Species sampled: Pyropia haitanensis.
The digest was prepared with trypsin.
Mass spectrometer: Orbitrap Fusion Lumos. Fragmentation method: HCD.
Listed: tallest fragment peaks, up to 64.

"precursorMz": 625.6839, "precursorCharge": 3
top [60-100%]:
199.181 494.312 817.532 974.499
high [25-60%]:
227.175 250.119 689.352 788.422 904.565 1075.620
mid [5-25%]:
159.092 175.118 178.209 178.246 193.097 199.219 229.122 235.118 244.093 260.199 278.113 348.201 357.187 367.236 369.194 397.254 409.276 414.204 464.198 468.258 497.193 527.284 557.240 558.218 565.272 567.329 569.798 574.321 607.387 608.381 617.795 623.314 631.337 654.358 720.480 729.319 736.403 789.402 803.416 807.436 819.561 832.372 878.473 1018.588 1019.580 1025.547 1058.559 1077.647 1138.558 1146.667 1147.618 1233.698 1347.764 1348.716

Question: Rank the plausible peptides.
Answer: ILSDVNSAGNSPLLPHLK (almost certain, 99%)

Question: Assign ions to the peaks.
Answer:
260.199 → y2
397.254 → y3
494.312 → y4
607.387 → y5
720.480 → y6
817.532 → y7
409.276 → y7++
904.565 → y8
1018.588 → y9
1075.620 → y10
1146.667 → y11
1233.698 → y12
1347.764 → y13
227.175 → b2
1138.558 → b12-NH3
199.181 → a2

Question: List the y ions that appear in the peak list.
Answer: y2, y3, y4, y5, y6, y7, y8, y9, y10, y11, y12 and y13.

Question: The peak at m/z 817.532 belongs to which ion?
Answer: m/z: 817.532 | Ion: y7 | Description: the last 7 residues (PLLPHLK), charge 1+

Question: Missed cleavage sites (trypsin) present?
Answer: The peptide contains none.